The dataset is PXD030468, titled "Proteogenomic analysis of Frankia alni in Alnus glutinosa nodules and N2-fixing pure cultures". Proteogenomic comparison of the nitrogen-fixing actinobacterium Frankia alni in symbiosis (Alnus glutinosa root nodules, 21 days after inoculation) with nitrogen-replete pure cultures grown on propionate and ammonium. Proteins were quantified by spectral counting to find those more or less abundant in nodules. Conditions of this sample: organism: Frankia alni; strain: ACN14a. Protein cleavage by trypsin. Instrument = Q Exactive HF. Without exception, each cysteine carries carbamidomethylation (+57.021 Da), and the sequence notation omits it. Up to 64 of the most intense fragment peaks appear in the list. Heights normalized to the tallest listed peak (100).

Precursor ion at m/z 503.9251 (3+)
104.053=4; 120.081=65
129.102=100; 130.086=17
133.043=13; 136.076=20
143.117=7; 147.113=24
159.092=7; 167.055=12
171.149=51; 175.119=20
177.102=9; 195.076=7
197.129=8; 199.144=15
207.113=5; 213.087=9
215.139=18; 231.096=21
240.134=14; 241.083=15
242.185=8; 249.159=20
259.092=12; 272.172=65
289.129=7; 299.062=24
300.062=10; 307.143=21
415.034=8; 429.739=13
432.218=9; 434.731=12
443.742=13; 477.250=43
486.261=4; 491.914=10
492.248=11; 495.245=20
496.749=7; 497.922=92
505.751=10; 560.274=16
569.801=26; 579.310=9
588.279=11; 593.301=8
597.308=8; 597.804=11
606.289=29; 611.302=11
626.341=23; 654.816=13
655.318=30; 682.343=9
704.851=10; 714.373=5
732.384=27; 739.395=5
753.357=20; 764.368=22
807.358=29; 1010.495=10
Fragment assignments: 147.113: y1 +K, 307.143: y2 +C, 477.250: y4 +GL, 606.289: y5 +E, 753.357: y6 +F, 1010.495: y8 +EK, 505.751: y8²⁺, 569.801: y9²⁺ +K, 626.341: y10²⁺ +L, 259.092: b2 +EE, 129.102: y1-H2O, 130.086: y1-NH3, 588.279: y5-H2O, 496.749: y8-H2O²⁺, 241.083: b2-H2O, 611.302: b5-H2O, 739.395: b6-H2O, 443.742: b7-H2O²⁺, 231.096: a2, 497.922: precursor-H2O³⁺, 242.185: internal LK, 120.081: immonium F, 133.043: immonium C(cam)
Potential peptides:
* EELKEKFEGLCK (prob. 0.99)
PTMs: only the fixed ones
Error: -0.7 ppm
Intensity explained: 49%
Backbone bonds with an ion: 8 of 11
Measured neutral mass: 1508.753 Da